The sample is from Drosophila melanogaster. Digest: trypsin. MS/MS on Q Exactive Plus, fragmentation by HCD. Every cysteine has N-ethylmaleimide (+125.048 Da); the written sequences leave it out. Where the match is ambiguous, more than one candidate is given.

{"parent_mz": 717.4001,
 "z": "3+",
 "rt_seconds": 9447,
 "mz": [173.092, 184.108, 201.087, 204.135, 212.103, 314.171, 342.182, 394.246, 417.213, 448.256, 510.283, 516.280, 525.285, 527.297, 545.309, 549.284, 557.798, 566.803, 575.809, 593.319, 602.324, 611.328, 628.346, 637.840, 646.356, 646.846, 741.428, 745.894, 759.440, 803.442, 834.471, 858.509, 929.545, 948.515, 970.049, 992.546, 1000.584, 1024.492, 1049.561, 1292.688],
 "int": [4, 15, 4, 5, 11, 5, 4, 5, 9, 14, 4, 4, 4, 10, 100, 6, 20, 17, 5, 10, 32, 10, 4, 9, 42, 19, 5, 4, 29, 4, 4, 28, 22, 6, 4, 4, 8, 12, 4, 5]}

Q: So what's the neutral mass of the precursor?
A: 2149.178 Da, from (m/z − 1.00728) × 3.

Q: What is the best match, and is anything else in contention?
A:
#1 NPPAKPTLETTAAVLTPPFGK, 99%

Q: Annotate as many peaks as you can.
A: 545.31: y5 | 646.36: y6 | 602.32: b12-H2O^2 | 759.44: y7 | 858.51: y8 | 929.55: y9 | 646.85: b13^2 | 566.80: b11-H2O^2 | 184.11: a2 | 448.26: y4 | 212.10: b2 | 611.33: b12^2 | 637.84: b13-H2O^2 | 1000.58: y10 | 948.52: b9 | 204.14: y2 | 741.43: y7-H2O | 394.25: PPAK internal | 575.81: b11^2 | 1292.69: b13 | 628.35: y6-H2O | 516.28: b10-H2O^2 | 970.05: y19^2 | 1049.56: b10 | 803.44: b16^2 | 525.29: b10^2 | 173.09: TA internal | 342.18: PPF internal